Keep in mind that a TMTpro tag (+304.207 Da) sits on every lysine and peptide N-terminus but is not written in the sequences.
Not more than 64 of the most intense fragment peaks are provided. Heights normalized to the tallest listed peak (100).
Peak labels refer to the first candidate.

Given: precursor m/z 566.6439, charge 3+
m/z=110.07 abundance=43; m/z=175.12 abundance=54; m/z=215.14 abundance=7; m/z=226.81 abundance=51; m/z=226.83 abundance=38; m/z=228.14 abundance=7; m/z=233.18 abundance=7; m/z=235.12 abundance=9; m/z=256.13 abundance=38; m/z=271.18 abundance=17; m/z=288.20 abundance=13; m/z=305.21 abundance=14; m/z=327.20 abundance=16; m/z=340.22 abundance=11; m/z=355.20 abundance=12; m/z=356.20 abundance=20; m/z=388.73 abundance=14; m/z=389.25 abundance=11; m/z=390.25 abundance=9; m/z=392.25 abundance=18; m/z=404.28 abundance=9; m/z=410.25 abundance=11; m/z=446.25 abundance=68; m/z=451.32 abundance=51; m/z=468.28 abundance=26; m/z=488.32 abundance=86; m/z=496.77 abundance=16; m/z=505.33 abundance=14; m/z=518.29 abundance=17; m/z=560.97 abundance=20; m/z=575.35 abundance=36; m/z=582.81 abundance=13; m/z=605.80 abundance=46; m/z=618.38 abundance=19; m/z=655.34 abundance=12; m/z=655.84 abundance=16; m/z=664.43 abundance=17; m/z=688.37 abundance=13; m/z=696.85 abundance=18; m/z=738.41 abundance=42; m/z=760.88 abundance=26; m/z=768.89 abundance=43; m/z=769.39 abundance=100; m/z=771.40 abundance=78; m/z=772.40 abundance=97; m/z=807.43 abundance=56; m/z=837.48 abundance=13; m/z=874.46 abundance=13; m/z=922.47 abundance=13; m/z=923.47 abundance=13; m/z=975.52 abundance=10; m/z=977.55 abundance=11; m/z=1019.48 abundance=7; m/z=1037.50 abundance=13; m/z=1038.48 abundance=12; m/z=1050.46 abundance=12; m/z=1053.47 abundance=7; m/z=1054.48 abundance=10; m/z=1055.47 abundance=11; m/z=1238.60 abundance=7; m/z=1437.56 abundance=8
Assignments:
- 175.12: y1 +R
- 288.20: y2 +L
- 389.25: y3 +T
- 488.32: y4 +V
- 807.43: y6 +TW(+31.99)
- 922.47: y7 +D
- 1037.50: y8 +D
- 392.25: b1 +S
- 505.33: b2 +L
- 388.73: b4^2+ +RD
- 446.25: b5^2+ +D
- 496.77: b6^2+ +T
- 605.80: b7^2+ +W(+31.99)
- 655.34: b8^2+ +V
- 271.18: y2-NH3
- 688.37: y5-H2O
- 1019.48: y8-H2O
- 874.46: b5-NH3
- 696.85: b9-H2O^2+
- 305.21: whole tag
- 655.84: b8^2+ M+1
- 923.47: y7 M+1
Peptide: SLRDDTW(+31.99)VTLR - strong, 90%
Modifications: dioxidation on W7 | Molecular formula: C67[13C]7H121N19[15N]2O24 | Monoisotopic mass: 1696.9069 Da | Intensity explained: 36%

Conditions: Proteins were cut into peptides with trypsin. Mass spectrometer: Orbitrap Fusion Lumos.